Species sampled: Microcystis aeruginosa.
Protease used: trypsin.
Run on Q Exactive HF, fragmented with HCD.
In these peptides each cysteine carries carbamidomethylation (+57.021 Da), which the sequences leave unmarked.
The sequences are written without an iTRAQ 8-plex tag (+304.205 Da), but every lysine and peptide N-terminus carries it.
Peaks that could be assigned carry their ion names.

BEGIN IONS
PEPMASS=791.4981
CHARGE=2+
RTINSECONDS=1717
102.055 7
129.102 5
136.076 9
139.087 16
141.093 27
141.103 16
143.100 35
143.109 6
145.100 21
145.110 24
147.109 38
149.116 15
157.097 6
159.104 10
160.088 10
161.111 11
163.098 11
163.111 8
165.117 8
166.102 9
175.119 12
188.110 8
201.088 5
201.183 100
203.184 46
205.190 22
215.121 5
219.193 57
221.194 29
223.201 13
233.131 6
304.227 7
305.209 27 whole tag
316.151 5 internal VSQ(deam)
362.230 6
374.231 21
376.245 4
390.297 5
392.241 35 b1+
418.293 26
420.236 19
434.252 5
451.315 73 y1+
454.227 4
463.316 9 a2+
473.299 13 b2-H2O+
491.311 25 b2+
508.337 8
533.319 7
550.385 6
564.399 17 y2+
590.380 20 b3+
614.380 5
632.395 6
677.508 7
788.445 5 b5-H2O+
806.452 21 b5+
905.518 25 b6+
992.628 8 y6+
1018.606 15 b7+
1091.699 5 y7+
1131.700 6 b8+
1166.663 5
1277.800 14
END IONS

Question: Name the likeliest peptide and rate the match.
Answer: SVVSQ(deam)VILK, probability 98%

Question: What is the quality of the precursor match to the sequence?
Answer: The expected m/z is 791.5054, making the error -9.2 ppm.